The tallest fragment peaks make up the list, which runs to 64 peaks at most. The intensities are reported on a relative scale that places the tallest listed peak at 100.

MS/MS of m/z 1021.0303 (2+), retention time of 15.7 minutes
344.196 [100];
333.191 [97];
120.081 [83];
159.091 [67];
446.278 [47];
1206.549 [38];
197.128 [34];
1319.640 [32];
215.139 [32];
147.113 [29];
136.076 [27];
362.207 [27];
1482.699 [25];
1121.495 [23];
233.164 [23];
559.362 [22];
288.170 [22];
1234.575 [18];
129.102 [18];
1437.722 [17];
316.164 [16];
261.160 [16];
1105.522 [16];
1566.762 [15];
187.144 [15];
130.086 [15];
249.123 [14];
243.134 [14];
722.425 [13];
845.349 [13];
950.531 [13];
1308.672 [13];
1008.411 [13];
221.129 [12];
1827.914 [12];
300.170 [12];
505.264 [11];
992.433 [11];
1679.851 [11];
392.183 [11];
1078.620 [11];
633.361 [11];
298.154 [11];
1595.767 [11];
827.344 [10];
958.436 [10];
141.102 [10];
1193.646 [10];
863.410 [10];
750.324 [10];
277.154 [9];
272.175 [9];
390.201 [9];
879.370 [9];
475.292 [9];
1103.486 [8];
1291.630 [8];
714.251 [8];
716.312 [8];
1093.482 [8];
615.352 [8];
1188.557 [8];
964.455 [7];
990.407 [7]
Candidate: LTFLEEDDKDLYILWK (99%)
Modifications: none
Molecular formula: C97H145N19O29
Calculated monoisotopic mass: 2040.0456 Da
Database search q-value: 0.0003
Measured neutral mass: 2040.046 Da
Residues whose order the peaks leave open: L1-T2
Identified fragments:
mz,ion
120.08,immonium F
129.10,y1-H2O
130.09,y1-NH3
136.08,immonium Y
147.11,y1
159.09,immonium W
187.14,a2
197.13,b2-H2O
215.14,b2
221.13,internal TF-CO
233.16,internal FL-CO
243.13,internal LE
249.12,internal TF
261.16,internal FL
272.18,internal LW-CO
277.15,internal LY
300.17,internal LW
316.16,y2-NH3
333.19,y2
344.20,b3-H2O
362.21,b3
390.20,internal FLE
392.18,internal DLY
446.28,y3
475.29,b4
505.26,internal DLYI
559.36,y4
722.43,y5
950.53,y7
1078.62,y8
1193.65,y9
1206.55,b10
1291.63,a11
1308.67,y10
1319.64,b11
1437.72,y11
1482.70,b12
1566.76,y12
1595.77,b13
1679.85,y13

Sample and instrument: Digestion enzyme: trypsin. The peptides were measured on Orbitrap Fusion Lumos.